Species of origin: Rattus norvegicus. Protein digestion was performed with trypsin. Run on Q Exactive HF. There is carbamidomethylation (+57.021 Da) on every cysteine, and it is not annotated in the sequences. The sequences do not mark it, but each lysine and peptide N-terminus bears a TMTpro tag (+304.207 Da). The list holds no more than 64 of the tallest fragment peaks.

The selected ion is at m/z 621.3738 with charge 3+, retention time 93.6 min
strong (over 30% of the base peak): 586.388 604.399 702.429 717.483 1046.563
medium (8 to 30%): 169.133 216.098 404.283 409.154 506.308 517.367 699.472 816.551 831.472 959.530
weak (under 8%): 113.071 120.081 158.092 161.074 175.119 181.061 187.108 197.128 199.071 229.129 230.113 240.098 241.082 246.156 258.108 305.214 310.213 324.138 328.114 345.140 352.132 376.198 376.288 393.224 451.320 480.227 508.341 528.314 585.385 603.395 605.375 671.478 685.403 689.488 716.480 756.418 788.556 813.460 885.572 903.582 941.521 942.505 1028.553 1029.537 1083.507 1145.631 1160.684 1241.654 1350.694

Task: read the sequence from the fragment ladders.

With a charge of 3+, the precursor at m/z 621.3738 amounts to 1861.100 Da as a neutral molecule.

y series, reading in from the C-terminus, initial value water plus a proton (19.018):
y1 175.119: +156.101 = R
y2 246.156: +71.037 = A
y3 393.224: +147.068 = F
y4 506.308: +113.084 = L/I
y5 605.375: +99.067 = V
y6 702.429: +97.054 = P
y7 831.472: +129.043 = E
y8 959.530: +128.058 = Q
y9 1046.563: +87.033 = S
y10 1145.631: +99.068 = V
Last y -> MH+ (whole peptide): 716.48 = a gap (residues unknown)

b ladder as read from the N-terminus, with a proton (1.007) as the base:
b1 404.283: +403.276 = V with the terminal +304.21
b2 517.367: +113.084 = L/I
b3 604.399: +87.032 = S
b4 717.483: +113.084 = L/I
b5 816.551: +99.068 = V
b6 903.582: +87.031 = S
b8 1160.684: +257.102 = a mass that would fit A + W, or C(+57.02) + P, or E + Q

We match the spectrum to VISLVSQEPVLFAR, calculated mass 1861.100 Da. The steps do not tell L from I, so the letters chosen there are not shown by the ladders.

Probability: 0.99
Ions assigned:
- imm F, 120.08
- y1-NH3, 158.09
- int. PV-CO, 169.13
- y1, 175.12
- int. VS, 187.11
- int. PV, 197.13
- int. SQ, 216.10
- y2-NH3, 229.13
- int. QE-CO, 230.11
- int. QE-H2O, 240.10
- y2, 246.16
- int. QE, 258.11
- whole tag, 305.21
- int. PVL, 310.21
- int. SQE, 345.14
- y3-NH3, 376.20
- a1, 376.29
- y3, 393.22
- b1, 404.28
- y4, 506.31
- b2, 517.37
- int. PVLFA, 528.31
- b3-H2O, 586.39
- b3, 604.40
- y5, 605.38
- y6-NH3, 685.40
- a4, 689.49
- b4-H2O, 699.47
- y6, 702.43
- b4, 717.48
- a5, 788.56
- y7-H2O, 813.46
- b5, 816.55
- y7, 831.47
- b6-H2O, 885.57
- b6, 903.58
- y8-H2O, 941.52
- y8-NH3, 942.51
- y8, 959.53
- y9-H2O, 1028.55
- y9-NH3, 1029.54
- y9, 1046.56
- y10, 1145.63
- b8, 1160.68